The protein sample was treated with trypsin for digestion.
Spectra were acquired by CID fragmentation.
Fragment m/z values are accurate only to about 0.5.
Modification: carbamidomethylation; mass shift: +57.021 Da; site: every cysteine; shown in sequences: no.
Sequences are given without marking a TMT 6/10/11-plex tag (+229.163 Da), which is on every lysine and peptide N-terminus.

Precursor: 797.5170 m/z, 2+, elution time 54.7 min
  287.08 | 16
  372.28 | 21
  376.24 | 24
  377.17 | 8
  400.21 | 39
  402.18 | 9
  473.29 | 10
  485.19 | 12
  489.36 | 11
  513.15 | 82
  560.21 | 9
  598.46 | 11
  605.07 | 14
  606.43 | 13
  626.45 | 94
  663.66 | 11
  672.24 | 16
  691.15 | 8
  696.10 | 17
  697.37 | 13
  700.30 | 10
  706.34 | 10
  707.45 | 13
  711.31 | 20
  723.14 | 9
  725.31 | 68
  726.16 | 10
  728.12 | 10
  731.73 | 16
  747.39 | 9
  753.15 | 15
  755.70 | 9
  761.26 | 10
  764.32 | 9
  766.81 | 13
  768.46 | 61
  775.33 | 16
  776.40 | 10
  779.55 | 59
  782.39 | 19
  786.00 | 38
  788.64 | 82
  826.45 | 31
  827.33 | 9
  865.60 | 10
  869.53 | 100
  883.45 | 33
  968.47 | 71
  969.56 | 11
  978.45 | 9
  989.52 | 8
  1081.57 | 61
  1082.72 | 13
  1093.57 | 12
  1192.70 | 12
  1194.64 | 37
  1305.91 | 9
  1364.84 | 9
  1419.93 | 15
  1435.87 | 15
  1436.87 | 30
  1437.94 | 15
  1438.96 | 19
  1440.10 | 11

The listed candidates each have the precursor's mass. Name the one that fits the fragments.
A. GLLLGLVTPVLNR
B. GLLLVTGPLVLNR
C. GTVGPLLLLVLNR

GLLLVTGPLVLNR (B). Matched b and y ions by option: 14 for A, 19 for B and 6 for C.

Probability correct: 99%
Fragment annotation:
402.18,y3
711.31,y6
768.46,y7
869.53,y8
968.47,y9
1081.57,y10
1194.64,y11
287.08,b1
400.21,b2
513.15,b3
626.45,b4
725.31,b5
826.45,b6
883.45,b7
1093.57,b9
1192.70,b10
1305.91,b11
1419.93,b12
707.45,b5-H2O
372.28,a2
697.37,a5
485.19,a3 or y9^2+
788.64,prec-H2O^2+
726.16,b5 iso1
827.33,b6 iso1
969.56,y9 iso1
1082.72,y10 iso1